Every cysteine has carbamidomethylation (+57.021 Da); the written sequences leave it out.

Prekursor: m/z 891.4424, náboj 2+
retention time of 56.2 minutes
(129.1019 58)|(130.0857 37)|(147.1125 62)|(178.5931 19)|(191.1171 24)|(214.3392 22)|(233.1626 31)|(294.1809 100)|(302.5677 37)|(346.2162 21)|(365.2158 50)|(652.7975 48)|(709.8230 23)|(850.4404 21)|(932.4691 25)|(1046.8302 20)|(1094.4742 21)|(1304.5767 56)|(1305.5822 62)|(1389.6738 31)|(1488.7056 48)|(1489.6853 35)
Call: LFDDLGRDNSGNIAFK (0.90)
Chemical formula: C78H120N22O26
Error: -2.3 ppm
Explained intensity: 71%
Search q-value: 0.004
Protein match: Uncharacterized protein (ASPBRDRAFT_119451, A0A1L9USW0)
Stretches of unproven order: L1-D8, N9-N12
Assigned peaks:
(129.1019 58) y1-H2O|(130.0857 37) y1-NH3|(147.1125 62) y1|(178.5931 19) n/a|(191.1171 24) n/a|(214.3392 22) n/a|(233.1626 31) a2|(294.1809 100) y2|(302.5677 37) n/a|(346.2162 21) n/a|(365.2158 50) y3|(652.7975 48) b12++|(709.8230 23) n/a|(850.4404 21) y8|(932.4691 25) n/a|(1046.8302 20) n/a|(1094.4742 21) n/a|(1304.5767 56) b12|(1305.5822 62) b12 13C|(1389.6738 31) y13-NH3|(1488.7056 48) b14|(1489.6853 35) n/a

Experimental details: The specimen is from Aspergillus brasiliensis CBS 101740. Conditions of this sample: strain: CBS 101740; material: conidia; treatment: untreated control; dose: 0 J/cm2. The proteins were cleaved with trypsin. Note that the instrument was Q Exactive HF.